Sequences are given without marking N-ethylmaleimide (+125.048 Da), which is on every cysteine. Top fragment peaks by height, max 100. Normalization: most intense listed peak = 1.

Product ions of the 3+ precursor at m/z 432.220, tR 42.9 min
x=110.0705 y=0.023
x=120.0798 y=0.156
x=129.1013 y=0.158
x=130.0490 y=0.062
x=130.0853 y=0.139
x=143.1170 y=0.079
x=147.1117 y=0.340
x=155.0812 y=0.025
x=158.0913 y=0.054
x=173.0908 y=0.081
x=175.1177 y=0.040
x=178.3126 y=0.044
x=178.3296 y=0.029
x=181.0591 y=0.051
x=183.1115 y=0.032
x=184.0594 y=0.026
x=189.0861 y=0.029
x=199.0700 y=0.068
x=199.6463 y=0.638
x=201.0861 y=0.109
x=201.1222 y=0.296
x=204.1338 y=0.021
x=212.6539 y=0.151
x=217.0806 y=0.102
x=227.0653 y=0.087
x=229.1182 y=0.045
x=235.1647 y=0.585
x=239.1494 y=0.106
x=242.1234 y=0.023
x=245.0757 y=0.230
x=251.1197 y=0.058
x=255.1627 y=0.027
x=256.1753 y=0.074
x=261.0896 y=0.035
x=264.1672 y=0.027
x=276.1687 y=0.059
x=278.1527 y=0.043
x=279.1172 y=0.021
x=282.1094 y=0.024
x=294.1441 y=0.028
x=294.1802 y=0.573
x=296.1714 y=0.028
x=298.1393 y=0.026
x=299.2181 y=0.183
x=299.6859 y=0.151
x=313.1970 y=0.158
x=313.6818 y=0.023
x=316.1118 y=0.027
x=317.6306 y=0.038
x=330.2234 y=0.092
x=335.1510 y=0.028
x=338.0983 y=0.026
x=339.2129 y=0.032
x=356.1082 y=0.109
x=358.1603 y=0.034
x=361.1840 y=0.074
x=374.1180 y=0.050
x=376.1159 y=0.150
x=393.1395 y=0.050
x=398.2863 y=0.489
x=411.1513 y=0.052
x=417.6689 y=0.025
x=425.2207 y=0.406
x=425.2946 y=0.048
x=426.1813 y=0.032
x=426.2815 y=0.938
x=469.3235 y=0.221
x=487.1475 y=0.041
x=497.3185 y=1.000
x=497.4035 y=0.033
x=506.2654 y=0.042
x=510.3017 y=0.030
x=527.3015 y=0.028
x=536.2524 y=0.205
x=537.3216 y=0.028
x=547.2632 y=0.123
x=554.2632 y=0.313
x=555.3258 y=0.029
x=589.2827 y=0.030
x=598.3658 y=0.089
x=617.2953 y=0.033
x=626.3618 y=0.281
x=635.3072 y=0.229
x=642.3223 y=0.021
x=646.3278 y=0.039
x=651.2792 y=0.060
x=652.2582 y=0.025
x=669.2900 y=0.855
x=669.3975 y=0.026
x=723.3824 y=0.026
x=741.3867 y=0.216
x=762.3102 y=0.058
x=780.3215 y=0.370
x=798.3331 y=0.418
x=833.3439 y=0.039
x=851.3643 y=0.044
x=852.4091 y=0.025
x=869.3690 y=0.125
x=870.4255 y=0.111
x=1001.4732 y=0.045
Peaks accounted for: 497.3185 b5 | 426.2815 b4 | 669.2900 y5 | 294.1802 y2 | 398.2863 a4 | 798.3331 y6 | 425.2207 y3 | 780.3215 y6-H2O | 147.1117 y1 | 554.2632 y4 | 626.3618 b6 | 245.0757 internal ED | 469.3235 a5 | 741.3867 b7 | 536.2524 y4-H2O | 313.1970 b3 | 129.1013 y1-H2O | 120.0798 b2-NH3²⁺ | 376.1159 internal DEM | 130.0853 y1-NH3 | 869.3690 y7 | 870.4255 b8 | 201.0861 internal AE | 356.1082 internal EDE-H2O | 239.1494 b2-NH3 | 217.0806 internal ED-CO | 598.3658 a6 | 227.0653 internal ED-H2O | 173.0908 internal AE-CO | 256.1753 b2 | 651.2792 y5-H2O | 276.1687 y2-H2O | 251.1197 internal MF-CO | 374.1180 internal EDE | 1001.4732 b9 | 851.3643 y7-H2O | 261.0896 internal EM | 426.1813 y7-H2O²⁺ | 589.2827 y10-H2O²⁺ | 296.1714 b3-NH3 | 335.1510 y5²⁺ | 316.1118 internal AED | 723.3824 b7-H2O | 652.2582 y5-NH3 | 313.6818 b6²⁺ | 279.1172 internal MF
Sequence: VRGIAEDEMFK
How sure: firm
PTMs: none
Elemental formula: C56H91N15O18S
Monoisotopic mass: 1293.6387 Da
Explained intensity: 69%
Bonds covered: 9 of 10
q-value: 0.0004
Neutral mass: 1293.638 Da
Order not fixed by the main ion series: V1-R2

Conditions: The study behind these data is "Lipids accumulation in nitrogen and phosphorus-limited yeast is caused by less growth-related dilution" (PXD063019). The study's record names Yarrowia lipolytica and Rhodotorula toruloides. The sample: strain: IFO0880; material: cells; method: label-free data-dependent acquisition, Orbitrap Fusion Lumos. The protease here was trypsin. Fragmentation technique: HCD.